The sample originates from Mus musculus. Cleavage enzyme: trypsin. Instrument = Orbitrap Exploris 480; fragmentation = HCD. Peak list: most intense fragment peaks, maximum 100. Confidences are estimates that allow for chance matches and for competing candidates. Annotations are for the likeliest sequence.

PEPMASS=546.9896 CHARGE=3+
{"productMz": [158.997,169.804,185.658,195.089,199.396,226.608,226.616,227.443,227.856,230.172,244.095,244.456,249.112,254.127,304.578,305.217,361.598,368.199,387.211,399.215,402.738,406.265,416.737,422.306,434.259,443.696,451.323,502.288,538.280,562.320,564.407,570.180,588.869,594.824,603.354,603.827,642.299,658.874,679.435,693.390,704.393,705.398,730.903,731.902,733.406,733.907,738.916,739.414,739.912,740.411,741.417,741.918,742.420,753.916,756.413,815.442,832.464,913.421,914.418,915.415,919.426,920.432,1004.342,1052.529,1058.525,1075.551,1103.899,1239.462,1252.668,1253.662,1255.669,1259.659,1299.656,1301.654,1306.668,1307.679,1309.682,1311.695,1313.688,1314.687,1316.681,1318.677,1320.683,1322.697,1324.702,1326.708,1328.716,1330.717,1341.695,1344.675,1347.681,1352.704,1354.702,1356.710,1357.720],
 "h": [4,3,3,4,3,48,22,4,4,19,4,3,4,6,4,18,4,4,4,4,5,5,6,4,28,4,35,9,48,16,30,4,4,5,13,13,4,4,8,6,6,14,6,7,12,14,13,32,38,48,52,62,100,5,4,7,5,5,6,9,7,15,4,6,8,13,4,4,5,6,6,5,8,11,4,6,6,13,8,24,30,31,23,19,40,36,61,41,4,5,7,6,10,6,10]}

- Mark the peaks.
  451.32 -> y_1, 564.41 -> y_2, 679.44 -> y_3, 603.35 -> y_7 2+, 434.26 -> b_1, 562.32 -> b_2, 832.46 -> b_4, 416.74 -> b_4 2+, 1075.55 -> b_6, 538.28 -> b_6 2+, 594.82 -> b_7 2+, 815.44 -> b_4-NH3, 1058.53 -> b_6-NH3, 406.27 -> a_1, 305.22 -> intact tag

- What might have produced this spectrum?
  (+304.21)-EQNRQDIK(+304.21)
Assignment confidence: 99%
Alternatives: none found

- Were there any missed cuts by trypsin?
  Missed after R4; count 1.

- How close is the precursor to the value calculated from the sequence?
  m/z (calc) = 546.9855; error = +7.5 ppm.

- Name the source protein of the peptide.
  Beta-adducin (Add2, Q9QYB8), residues 504 to 511.

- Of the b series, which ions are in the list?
  b1, b2, b4, b6 and b7.